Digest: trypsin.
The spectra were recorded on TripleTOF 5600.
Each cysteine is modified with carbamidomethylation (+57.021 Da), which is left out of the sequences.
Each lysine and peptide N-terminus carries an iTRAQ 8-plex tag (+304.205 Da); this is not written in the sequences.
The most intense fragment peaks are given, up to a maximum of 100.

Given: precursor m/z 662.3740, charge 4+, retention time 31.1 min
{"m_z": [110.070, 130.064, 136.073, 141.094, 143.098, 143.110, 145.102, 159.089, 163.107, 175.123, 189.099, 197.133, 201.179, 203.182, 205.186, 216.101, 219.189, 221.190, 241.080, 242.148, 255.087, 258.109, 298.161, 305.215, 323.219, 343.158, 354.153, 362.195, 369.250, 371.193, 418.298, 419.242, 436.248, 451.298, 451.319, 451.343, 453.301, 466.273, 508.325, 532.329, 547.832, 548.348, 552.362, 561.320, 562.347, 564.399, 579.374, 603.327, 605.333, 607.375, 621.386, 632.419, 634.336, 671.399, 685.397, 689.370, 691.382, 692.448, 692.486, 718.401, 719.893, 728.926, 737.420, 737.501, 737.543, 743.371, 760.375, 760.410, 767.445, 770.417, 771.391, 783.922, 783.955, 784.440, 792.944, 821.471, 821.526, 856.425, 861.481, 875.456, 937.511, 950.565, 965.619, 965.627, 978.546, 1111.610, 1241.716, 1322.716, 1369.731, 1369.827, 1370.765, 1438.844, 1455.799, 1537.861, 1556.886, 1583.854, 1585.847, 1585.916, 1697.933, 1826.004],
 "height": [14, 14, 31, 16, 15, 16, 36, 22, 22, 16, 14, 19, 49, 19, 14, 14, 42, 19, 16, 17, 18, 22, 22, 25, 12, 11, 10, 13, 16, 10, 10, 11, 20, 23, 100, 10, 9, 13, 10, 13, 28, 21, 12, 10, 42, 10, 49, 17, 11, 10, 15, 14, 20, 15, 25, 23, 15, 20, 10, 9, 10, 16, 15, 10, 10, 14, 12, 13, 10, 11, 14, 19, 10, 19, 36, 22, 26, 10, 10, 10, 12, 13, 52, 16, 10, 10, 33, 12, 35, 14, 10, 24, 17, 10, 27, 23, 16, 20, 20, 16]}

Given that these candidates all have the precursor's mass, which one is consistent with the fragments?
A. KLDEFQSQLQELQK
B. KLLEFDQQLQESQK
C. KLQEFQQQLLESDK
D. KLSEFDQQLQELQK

A
Looking at matched b and y ions, we get 11 for A, 3 for B, 3 for C and 8 for D.

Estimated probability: 99%
Fragment matches: 371.193 (int(LQE)) | 451.319 (y1+) | 466.273 (y5-H2O++) | 547.832 (b4++) | 562.347 (y2-NH3+) | 579.374 (y2+) | 685.397 (b6++) | 692.448 (y3+) | 728.926 (b7++) | 737.501 (b1+) | 783.955 (b8-H2O++) | 784.440 (b8-NH3++) | 792.944 (b8++) | 965.627 (b3+) | 1241.716 (b5+) | 1438.844 (b7-H2O+) | 1697.933 (b9+) | 1826.004 (b10+)